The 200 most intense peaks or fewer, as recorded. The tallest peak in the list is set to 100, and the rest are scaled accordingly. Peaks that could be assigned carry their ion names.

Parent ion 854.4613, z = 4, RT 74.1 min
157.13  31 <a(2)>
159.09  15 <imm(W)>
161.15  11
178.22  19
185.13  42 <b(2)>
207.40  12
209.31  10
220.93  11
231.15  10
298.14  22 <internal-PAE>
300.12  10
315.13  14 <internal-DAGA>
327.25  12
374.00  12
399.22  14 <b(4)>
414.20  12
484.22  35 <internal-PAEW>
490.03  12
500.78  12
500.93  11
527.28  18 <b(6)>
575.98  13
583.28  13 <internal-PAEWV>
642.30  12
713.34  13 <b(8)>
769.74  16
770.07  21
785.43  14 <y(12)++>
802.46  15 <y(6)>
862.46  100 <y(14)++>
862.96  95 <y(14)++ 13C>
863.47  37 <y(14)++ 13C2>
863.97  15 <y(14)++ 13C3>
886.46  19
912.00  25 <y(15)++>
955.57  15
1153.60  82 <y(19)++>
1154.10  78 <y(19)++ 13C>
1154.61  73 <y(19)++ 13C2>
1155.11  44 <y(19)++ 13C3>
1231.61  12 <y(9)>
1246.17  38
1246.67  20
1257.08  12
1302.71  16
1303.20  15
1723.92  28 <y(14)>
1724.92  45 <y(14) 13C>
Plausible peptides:
1. ALVDAGADVIALPAEWVPGPLKEYHWNTLLR (good)
Error: +0.7 ppm
Protein: Nitrilase/cyanide hydratase and apolipoprotein N-acyltransferase (MSMEG_3347, A0QXL6)
Location: 161-191
Residues whose order the peaks leave open: A1-L2, V3-D4, A5-G6, A7-D8, V9-L12, P13-W16, P18-G19, P20-K22, E23-H25, W26-R31

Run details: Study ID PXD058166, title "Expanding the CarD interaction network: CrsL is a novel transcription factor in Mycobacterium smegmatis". The sample was prepared from Mycolicibacterium smegmatis. Experimental condition: material: cells; genotype: wild type (untagged); time: stationary phase (24 h); medium: Middlebrook 7H9 with 0.2% glycerol and 0.05% Tween 80; extract: anti-FLAG immunoprecipitation eluate. enzyme=trypsin. Fragment spectra were generated by HCD and measured on Orbitrap Fusion Lumos.